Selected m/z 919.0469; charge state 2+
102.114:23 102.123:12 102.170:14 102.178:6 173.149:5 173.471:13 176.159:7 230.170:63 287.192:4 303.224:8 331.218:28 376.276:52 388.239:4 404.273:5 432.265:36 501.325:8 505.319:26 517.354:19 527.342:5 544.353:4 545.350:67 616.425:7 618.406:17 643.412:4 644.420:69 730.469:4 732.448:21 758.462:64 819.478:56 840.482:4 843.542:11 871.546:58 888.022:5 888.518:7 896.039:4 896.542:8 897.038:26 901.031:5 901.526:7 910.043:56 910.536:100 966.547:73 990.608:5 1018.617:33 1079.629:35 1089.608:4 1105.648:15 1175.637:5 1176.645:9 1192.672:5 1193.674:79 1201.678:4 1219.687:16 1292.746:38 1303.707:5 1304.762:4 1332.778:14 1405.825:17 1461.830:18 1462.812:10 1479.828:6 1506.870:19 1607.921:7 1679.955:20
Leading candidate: [TMT6plex]-TTLVNLFSNLEK[TMT6plex]
Reliability: 0.99
Elemental formula: C78[13C]8H143N17[15N]2O24 | Precursor error: +1.6 ppm | Intensity explained: 82% | Cleavages seen: 11 of 11 | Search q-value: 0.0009 | Protein match: Small ribosomal subunit protein uS3c (rps3, Q08365) | Protein positions: 43-54 | Taxon: Chlamydomonas reinhardtii | Order not fixed by the main ion series: none
Annotated peaks: {"910.536": "p-NH3++", "1193.674": "y_8", "966.547": "y_6", "644.420": "b_4", "545.350": "b_3", "758.462": "b_5", "230.170": "cleaved tag", "871.546": "b_6", "910.043": "p-H2O++", "819.478": "y_5", "376.276": "y_1", "1292.746": "y_9", "432.265": "b_2", "1079.629": "y_7", "1018.617": "b_7", "331.218": "b_1", "505.319": "y_2", "732.448": "y_4", "1506.870": "y_11", "517.354": "a_3", "1461.830": "b_11", "618.406": "y_3", "1405.825": "y_10", "1219.687": "b_9", "1105.648": "b_8", "1332.778": "b_10", "1176.645": "y_8-NH3", "303.224": "a_1", "616.425": "a_4", "527.342": "b_3-H2O", "404.273": "a_2", "730.469": "a_5", "1201.678": "b_9-H2O"}

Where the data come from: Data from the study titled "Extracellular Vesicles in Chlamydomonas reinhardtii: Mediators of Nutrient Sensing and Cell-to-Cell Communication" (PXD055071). Sample source (organism): Chlamydomonas reinhardtii. Conditions of this sample: material: extracellular vesicles from culture medium. Cleavage enzyme: trypsin. Mass spectrometer Orbitrap Fusion, fragmentation HCD.